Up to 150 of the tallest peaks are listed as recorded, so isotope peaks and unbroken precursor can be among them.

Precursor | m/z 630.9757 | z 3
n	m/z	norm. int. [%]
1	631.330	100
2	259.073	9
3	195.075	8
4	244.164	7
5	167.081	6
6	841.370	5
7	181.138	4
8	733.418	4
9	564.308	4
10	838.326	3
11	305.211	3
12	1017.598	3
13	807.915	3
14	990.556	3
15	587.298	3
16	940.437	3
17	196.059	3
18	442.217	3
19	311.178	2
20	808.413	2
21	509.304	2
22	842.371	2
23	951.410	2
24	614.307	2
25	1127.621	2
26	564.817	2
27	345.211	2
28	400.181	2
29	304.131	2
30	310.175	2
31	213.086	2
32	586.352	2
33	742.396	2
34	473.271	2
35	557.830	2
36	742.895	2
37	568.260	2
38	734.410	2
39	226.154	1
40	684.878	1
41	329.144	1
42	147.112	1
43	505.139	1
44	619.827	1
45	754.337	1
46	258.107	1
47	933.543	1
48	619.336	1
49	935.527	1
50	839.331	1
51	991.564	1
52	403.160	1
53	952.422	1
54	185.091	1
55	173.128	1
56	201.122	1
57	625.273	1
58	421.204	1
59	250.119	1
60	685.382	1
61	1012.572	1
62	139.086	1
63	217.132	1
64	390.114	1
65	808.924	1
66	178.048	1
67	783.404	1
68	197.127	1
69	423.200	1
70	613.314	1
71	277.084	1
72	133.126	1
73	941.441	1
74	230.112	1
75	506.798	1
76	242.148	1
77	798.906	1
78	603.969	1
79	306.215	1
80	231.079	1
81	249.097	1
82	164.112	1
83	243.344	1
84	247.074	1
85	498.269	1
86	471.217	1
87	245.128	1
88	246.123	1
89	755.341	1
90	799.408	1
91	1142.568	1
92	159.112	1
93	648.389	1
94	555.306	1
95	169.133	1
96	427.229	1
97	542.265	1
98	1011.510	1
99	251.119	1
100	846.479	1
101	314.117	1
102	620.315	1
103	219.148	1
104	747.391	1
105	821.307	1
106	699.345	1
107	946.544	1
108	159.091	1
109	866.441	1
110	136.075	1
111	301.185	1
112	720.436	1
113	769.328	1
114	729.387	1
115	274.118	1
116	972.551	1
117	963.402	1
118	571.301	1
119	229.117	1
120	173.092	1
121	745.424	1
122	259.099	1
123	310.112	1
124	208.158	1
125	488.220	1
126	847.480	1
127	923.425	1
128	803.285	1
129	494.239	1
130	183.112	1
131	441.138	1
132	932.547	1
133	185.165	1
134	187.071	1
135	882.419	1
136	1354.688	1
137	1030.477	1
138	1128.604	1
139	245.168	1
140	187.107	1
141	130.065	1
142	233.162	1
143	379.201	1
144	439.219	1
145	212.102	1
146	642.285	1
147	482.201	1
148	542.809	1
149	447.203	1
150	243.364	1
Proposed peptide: EM[Oxidation]MDLQHGSLFLQTPK
Reliability: 99%
Also possible: none
Modified residues: oxidation on M2
Elemental formula: C82H131N21O26S2
Theoretical neutral mass: 1889.9016 Da
Precursor mass error: +2.0 ppm
Taxon: Homo sapiens
Peak labels: 147.112 y1+, 213.086 b2-CH4SO+, 226.154 y2-H2O+, 244.164 y2+, 245.168 y2+ isotope, 259.073 b2-H2O+, 277.084 b2+, 345.211 y3+, 390.114 b3-H2O+, 473.271 y4+, 505.139 b4-H2O+, 555.306 y10-H2O++, 564.308 y10++, 586.352 y5+, 619.336 y11-H2O++, 619.827 y11-NH3++, 684.878 y12++, 685.382 y12++ isotope, 733.418 y6+, 742.396 y13++, 742.895 y13++ isotope, 798.906 y14-H2O++, 799.408 y14-H2O++ isotope, 807.915 y14++, 808.413 y14++ isotope, 933.543 y8+, 972.551 y9-H2O+, 990.556 y9+, 991.564 y9+ isotope, 1127.621 y10+

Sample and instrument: Sample origin: Homo sapiens. Experimental condition: strain: HCA2-hTert; material: primary fibroblasts; genotype: wild type; treatment: heavy SILAC labeling (13C6 Arg, 13C6 Lys); time: 4 days of labeling; medium: SILAC MEM with 15% dialyzed FBS; setting: confluent quiescent culture; fraction: 6. The peptide ions were fragmented by HCD.